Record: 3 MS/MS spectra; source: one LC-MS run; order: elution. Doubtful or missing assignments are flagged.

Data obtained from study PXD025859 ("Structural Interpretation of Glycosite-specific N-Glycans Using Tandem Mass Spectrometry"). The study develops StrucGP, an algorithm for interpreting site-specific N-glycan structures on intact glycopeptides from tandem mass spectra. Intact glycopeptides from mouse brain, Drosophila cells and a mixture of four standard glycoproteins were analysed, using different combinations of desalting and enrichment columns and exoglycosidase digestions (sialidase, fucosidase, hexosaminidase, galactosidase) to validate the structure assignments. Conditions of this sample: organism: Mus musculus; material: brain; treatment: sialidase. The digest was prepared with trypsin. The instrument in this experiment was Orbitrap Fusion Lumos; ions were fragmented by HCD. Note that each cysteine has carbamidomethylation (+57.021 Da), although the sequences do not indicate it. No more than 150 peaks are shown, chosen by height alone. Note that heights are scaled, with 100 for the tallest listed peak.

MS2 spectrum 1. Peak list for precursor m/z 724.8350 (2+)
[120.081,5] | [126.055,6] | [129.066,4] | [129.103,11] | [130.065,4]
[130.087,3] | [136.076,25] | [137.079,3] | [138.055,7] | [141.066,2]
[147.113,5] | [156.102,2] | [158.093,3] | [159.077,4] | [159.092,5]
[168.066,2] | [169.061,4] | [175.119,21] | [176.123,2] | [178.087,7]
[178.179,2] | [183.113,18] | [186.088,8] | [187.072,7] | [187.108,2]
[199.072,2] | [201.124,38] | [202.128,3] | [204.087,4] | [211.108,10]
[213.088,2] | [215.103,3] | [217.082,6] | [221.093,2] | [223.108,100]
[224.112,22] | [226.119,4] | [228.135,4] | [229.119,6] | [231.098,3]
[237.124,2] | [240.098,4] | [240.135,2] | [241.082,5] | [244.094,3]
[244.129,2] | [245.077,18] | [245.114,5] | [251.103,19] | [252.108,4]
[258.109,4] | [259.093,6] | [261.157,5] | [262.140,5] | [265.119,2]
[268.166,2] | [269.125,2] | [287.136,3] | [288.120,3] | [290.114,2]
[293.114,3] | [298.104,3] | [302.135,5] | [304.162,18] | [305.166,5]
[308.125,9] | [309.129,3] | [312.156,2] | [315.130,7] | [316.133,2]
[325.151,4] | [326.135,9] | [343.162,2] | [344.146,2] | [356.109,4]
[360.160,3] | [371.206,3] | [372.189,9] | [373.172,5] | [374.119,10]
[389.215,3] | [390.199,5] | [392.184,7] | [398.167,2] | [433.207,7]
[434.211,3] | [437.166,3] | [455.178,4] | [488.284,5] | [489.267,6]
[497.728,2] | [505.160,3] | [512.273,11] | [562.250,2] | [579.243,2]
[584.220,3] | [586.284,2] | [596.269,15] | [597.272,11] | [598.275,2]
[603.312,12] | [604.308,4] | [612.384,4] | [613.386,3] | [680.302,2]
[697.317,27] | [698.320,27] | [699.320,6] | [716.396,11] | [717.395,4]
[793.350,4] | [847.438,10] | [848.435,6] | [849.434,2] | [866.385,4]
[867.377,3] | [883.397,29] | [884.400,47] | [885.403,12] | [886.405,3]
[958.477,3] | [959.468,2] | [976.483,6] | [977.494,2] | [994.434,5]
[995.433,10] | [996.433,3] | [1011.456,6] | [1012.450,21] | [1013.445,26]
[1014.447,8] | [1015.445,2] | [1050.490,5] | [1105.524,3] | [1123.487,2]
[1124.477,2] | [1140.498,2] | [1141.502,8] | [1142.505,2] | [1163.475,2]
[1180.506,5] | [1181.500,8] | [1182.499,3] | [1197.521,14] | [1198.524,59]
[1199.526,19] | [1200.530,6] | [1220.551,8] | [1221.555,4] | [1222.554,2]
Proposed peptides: {"EVDEQ(deam)MLNVQN(deam)K": "75%", "EVDEQ(deam)MLNVQ(deam)NK": "15%", "EVDEQ(deam)MLN(deam)VQNK": "10%"}
The site of the modification is ambiguous.
Fragment assignments (top candidate):
- a_2, 201.124
- y_5, 603.312
- y_6, 716.396
- y_1-H2O, 129.103
- y_7, 847.438
- b_2-H2O, 211.108
- b_3-H2O, 326.135
- y_3-H2O, 372.189
- y_10, 1220.551
- y_4, 489.267
- y_7 iso1, 848.435
- b_2, 229.119
- y_8, 976.483
- y_3, 390.199
- y_2, 262.140
- y_3-NH3, 373.172
- y_2-NH3, 245.114
- y_1, 147.113
- y_10 iso1, 1221.555
- y_6 iso1, 717.395
- b_4-H2O, 455.178
- b_5-H2O, 584.220
- a_2 iso1, 202.128
- y_9, 1105.524
- y_1-NH3, 130.087
- y_8 iso1, 977.494
- y_7 iso2, 849.434
- b_3, 344.146
- y_5-NH3, 586.284
- y_2-H2O, 244.129
- y_10 iso2, 1222.554

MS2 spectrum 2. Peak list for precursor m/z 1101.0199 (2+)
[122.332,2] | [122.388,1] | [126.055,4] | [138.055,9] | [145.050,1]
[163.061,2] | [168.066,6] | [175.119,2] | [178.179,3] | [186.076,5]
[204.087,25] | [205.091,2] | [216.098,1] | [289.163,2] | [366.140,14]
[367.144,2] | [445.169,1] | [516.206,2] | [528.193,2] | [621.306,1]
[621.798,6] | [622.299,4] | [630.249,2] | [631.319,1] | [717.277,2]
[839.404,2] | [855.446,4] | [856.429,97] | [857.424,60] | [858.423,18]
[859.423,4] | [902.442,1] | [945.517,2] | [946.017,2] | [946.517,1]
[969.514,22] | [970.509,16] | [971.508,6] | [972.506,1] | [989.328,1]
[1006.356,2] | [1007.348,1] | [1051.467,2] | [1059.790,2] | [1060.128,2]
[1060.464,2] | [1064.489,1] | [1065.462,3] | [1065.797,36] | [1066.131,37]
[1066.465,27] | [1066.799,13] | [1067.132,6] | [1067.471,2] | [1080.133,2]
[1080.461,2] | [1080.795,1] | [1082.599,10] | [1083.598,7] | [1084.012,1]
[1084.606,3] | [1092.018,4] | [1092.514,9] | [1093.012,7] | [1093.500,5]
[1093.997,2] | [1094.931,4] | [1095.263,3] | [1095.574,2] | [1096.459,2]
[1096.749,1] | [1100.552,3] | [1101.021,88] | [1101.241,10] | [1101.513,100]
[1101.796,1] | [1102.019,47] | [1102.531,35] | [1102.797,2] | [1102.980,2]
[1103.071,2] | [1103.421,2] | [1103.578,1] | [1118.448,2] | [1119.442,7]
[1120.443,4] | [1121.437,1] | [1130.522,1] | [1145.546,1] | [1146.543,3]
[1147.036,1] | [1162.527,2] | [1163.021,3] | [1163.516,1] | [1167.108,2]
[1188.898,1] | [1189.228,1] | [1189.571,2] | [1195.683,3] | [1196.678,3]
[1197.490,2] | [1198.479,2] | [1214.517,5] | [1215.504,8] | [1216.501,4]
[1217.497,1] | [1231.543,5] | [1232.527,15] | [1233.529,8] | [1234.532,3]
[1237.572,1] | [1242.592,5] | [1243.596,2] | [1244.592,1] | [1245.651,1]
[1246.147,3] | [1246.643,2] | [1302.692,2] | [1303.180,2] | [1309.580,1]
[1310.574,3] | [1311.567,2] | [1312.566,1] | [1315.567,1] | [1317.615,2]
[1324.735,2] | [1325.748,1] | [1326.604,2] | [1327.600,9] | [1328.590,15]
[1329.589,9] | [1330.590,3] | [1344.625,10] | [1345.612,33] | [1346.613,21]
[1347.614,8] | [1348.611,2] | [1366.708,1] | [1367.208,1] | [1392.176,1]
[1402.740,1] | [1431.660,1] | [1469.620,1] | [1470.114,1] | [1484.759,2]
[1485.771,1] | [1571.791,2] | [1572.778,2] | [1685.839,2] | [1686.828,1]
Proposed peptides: {"NTNDANSCQ(deam)IIIPQNQ(deam)VNR": "60%", "NTNDANSCQ(deam)IIIPQN(deam)QVNR": "35%"}
The site of the modification is ambiguous.
Fragment assignments (top candidate):
- precursor^2 iso1, 1101.513
- y_7, 856.429
- precursor^2, 1101.021
- precursor^2 iso2, 1102.019
- b_12, 1345.612
- y_8, 969.514
- b_12 iso1, 1346.613
- y_8 iso1, 970.509
- b_12-NH3, 1328.590
- b_11, 1232.527
- y_9, 1082.599
- b_12-H2O, 1327.600
- b_12-NH3 iso1, 1329.589
- precursor-NH3^2, 1092.514
- b_11 iso1, 1233.529
- b_12 iso2, 1347.614
- b_11-NH3, 1215.504
- y_9 iso1, 1083.598
- b_10, 1119.442
- precursor-NH3^2 iso1, 1093.012
- y_8 iso2, 971.508
- b_11-H2O, 1214.517
- precursor-H2O^2, 1092.018
- b_10 iso1, 1120.443
- b_11-NH3 iso1, 1216.501
- b_11 iso2, 1234.532
- b_12-NH3 iso2, 1330.590
- y_9 iso2, 1084.606
- y_10 iso1, 1196.678
- y_10, 1195.683
- b_9, 1006.356
- y_1, 175.119
- y_13, 1571.791
- b_12 iso3, 1348.611
- b_6, 630.249
- y_12, 1484.759
- y_11, 1324.735
- y_2, 289.163
- y_7-NH3, 839.404
- b_7, 717.277
- a_12, 1317.615
- b_5, 516.206
- y_14, 1685.839
- b_4, 445.169
- y_11 iso1, 1325.748
- y_8 iso3, 972.506
- b_10 iso2, 1121.437
- y_5, 631.319
- y_14 iso1, 1686.828
- b_11-NH3 iso2, 1217.497
- y_12 iso1, 1485.771
- b_2, 216.098
- b_9-NH3, 989.328

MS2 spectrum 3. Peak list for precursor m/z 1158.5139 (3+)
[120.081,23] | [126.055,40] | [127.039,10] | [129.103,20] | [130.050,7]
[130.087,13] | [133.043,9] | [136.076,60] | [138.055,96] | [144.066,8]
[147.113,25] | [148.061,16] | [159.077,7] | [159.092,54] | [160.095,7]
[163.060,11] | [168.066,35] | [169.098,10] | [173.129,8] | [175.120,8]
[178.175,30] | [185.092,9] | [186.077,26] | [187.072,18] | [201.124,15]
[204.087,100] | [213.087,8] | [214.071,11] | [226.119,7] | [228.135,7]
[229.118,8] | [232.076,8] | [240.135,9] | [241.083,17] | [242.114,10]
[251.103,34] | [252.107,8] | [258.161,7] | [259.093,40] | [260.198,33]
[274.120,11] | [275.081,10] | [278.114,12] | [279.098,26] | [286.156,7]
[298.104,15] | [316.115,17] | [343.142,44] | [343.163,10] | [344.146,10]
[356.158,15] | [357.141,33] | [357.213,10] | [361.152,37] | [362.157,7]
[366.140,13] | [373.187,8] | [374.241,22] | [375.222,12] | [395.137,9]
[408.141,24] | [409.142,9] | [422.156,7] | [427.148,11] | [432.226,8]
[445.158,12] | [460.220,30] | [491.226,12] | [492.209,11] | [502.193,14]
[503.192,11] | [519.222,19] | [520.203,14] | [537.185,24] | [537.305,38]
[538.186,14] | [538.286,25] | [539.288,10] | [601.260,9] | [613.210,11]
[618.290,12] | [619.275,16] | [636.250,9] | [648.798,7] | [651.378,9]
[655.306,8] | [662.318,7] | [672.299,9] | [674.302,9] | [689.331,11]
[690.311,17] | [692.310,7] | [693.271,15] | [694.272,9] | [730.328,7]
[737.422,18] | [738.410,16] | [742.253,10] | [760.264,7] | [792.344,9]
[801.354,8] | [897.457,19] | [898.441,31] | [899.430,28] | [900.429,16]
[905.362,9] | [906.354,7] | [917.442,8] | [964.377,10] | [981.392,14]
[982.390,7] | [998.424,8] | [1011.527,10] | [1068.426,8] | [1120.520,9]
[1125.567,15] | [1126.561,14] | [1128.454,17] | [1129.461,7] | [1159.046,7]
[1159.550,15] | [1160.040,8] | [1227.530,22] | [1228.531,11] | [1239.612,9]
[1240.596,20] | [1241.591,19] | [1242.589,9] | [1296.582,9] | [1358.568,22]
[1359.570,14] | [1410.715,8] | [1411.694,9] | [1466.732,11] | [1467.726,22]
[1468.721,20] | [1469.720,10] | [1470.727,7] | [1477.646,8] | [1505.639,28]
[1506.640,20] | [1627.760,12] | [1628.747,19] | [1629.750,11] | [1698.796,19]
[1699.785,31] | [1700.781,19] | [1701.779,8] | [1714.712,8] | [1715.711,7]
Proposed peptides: {"SSWVMTCAYAPSGN(deam)YVACGGLDNICSIYN(deam)LK": "80%", "SSWVMTCAYAPSGNYVACGGLDNICSIYN(deam)LK isolated at M+1": "5%"}
A deamidated peptide is hard to tell from a heavier isotope of the unmodified one.
Fragment assignments (top candidate):
- immonium Y, 136.076
- immonium W, 159.092
- b_3-H2O, 343.142
- b_3, 361.152
- int PSGN(deam), 357.141
- y_2, 260.198
- y_15 iso1, 1699.785
- y_7, 898.441
- b_4, 460.220
- y_16^2, 899.430
- y_1, 147.113
- y_4, 538.286
- y_13, 1467.726
- y_1-H2O, 129.103
- y_10, 1240.596
- y_13 iso1, 1468.721
- y_15, 1698.796
- y_10 iso1, 1241.591
- y_15 iso2, 1700.781
- int PSGN(deam)YV, 619.275
- y_6, 738.410
- y_9, 1125.567
- y_9 iso1, 1126.561
- int PSGN(deam)Y, 520.203
- y_1-NH3, 130.087
- y_3, 375.222
- y_14, 1627.760
- int DNIC, 503.192
- int PSG, 242.114
- y_3-H2O, 357.213
- int CGG, 275.081
- b_3-H2O iso1, 344.146
- int LDN, 343.163
- y_4 iso1, 539.288
- y_13 iso2, 1469.720
- y_8, 1011.527
- b_6-H2O, 674.302
- immonium C(cam), 133.043
- y_5, 651.378
- y_10 iso2, 1242.589
- b_8-H2O, 905.362
- b_9-H2O, 1068.426
- y_12, 1410.715
- a_4, 432.226
- y_15 iso3, 1701.779
- int SWV, 373.187
- y_13 iso3, 1470.727
- b_3 iso1, 362.157
- int GGL, 228.135
- b_6, 692.310
- immonium W iso1, 160.095